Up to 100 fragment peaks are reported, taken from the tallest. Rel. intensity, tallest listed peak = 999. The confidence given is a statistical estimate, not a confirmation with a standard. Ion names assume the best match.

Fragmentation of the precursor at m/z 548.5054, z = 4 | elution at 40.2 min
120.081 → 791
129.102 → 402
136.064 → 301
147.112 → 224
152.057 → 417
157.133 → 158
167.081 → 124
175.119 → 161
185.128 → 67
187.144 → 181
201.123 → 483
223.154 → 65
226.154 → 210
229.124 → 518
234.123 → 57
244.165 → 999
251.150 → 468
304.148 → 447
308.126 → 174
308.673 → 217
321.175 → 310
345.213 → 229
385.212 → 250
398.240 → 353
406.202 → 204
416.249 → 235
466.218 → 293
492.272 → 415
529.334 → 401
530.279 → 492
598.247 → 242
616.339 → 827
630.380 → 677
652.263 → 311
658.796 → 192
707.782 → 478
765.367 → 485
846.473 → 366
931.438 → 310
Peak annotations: 244.165 -> y2; 120.081 -> imm F; 630.380 -> y6; 765.367 -> b7; 201.123 -> a2; 707.782 -> b12^2; 129.102 -> y1-18; 529.334 -> y5; 398.240 -> y4-18; 931.438 -> b9-98; 466.218 -> b9-98^2; 416.249 -> y4; 345.213 -> y3; 147.112 -> y1; 226.154 -> y2-18; 658.796 -> b12-98^2; 157.133 -> int IA-28; 185.128 -> int IA
Peptide matches:
  VEEGGRHPS[+79.9663]PC[+57.0215]QFTIATPK (confidence 0.99)
Formula: C91H144N27O32PS; Error: -0.2 ppm; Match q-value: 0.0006; From protein: Histone-lysine N-methyltransferase 2D (KMT2D, O14686); Position in protein: 3122-3140; Measured neutral mass: 2189.992 Da; Order taken from the database: V1-H7, P8-Q12

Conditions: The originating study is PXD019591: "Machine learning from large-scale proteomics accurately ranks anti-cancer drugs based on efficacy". Source organism: Homo sapiens. Sample conditions: material: cancer cell line. enzyme=trypsin. Instrument: Q Exactive Plus.